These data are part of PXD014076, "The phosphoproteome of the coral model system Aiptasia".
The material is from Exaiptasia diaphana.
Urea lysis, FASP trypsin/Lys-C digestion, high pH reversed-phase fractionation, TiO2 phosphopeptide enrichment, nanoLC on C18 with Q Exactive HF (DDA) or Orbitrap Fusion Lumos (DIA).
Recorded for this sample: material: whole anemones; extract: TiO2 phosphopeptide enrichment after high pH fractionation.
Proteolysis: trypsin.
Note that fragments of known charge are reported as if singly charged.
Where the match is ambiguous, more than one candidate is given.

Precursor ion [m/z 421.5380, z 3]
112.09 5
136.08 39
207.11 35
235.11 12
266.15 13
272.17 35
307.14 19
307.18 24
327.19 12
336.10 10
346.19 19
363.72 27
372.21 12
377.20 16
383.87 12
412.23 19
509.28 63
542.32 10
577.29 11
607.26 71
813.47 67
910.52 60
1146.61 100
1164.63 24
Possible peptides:
- QGS[+79.9663]PSLAGGRPR	almost certain, 99%
Molecular formula: C48H84N19O19P
Calculated mass: 1261.5928 Da
Precursor error: -0.5 ppm
Cleavages seen: 6 of 11
Species: Exaiptasia diaphana
Measured neutral mass: 1261.592 Da
Peak labels:
y2: 272.17
y5: 542.32
y6++: 307.18
y7++: 363.72
y8: 813.47
y9: 910.52
immonium R-NH3: 112.09